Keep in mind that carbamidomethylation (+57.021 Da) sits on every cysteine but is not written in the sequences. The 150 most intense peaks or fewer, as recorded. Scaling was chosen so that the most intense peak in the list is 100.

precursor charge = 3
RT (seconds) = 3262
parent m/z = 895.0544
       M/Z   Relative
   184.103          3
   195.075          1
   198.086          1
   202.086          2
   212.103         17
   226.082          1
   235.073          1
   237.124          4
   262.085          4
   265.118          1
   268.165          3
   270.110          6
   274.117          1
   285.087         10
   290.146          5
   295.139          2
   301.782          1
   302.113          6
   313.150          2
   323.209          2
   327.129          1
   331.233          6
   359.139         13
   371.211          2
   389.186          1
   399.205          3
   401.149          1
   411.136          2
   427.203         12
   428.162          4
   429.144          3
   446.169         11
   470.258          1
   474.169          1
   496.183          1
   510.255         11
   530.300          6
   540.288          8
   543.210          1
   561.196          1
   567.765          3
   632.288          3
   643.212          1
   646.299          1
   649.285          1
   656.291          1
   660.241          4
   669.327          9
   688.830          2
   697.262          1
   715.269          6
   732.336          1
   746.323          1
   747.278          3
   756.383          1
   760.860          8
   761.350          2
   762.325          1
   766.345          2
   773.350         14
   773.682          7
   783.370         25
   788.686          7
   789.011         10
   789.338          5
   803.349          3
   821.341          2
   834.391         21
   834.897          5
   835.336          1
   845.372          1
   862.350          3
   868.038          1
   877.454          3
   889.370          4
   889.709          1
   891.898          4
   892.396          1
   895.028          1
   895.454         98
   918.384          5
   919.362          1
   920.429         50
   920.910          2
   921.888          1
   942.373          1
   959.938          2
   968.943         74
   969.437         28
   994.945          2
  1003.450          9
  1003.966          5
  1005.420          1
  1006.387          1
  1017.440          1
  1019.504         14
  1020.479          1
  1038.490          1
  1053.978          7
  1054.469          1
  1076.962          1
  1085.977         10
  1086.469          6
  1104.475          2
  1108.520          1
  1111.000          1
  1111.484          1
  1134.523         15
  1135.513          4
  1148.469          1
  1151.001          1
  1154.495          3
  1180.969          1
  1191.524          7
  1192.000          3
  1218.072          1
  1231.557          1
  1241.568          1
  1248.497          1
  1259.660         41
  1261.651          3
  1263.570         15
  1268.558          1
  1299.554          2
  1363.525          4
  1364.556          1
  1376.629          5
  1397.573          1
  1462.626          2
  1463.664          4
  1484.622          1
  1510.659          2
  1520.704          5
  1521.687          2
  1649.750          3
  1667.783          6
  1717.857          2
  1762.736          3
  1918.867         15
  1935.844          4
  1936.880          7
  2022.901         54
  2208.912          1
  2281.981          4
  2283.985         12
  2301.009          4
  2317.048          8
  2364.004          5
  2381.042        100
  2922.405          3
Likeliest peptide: WDPNM[Oxidation]SPGDFGSLEDVHNEIHDR
Reliability: 99%
Runners-up: none
Molecular formula: C114H163N33O41S | Calculated monoisotopic mass: 2682.1405 Da | Precursor mass error: +0.3 ppm | Matched intensity: 47% | Bond coverage: 18 of 22 | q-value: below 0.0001 | From protein: tyrosinase (SMACR_01459, A0A8S8ZTB1) | Precursor neutral mass: 2682.141 Da | Residues the ladder does not order: W1-D2, P3-N4, P7-G8, D22-R23
Annotation:
212.103	internal PN
235.073	internal M[Oxidation]S
262.085	internal NM[Oxidation]
270.110	internal PGD
274.117	a2
290.146	y2
302.113	b2
327.129	internal DPN
359.139	internal PNM[Oxidation]
427.203	y3
446.169	internal PNM[Oxidation]S
496.183	b4-NH3
510.255	y8++
540.288	y4
567.765	y9++
632.288	y10++
643.212	b5-NH3
660.241	b5
669.327	y5
688.830	y11++
732.336	y12++
747.278	b6
760.860	y13++
766.345	y6-NH3
783.370	y6
834.391	y14++
834.897	y14++ 13C
889.370	precursor-NH3+++
889.709	precursor-NH3+++ 13C
891.898	y15++
892.396	y15++ 13C
920.429	y7
942.373	b17-NH3++
959.938	y17-H2O++
968.943	y17++
969.437	y17++ 13C
1003.450	y18-H2O++
1019.504	y8
1053.978	y19-CH4SO++
1076.962	y19-H2O++
1085.977	y19++
1134.523	y9
1191.524	y21++
1263.570	y10
1376.629	y11
1463.664	y12
1520.704	y13
1649.750	y14-H2O
1667.783	y14
1918.867	y17-H2O
1936.880	y17
2364.004	y21-H2O

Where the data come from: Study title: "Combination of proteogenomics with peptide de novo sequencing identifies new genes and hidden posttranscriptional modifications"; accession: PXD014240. The sample was taken from Sordaria macrospora. Sample conditions: strain: R19027 (wild type); genotype: wild type; genome: PRJNA391581; material: mycelium; time: 7 days; medium: BMM liquid medium; method: trypsin digestion, pH 8. Proteolysis was carried out with trypsin.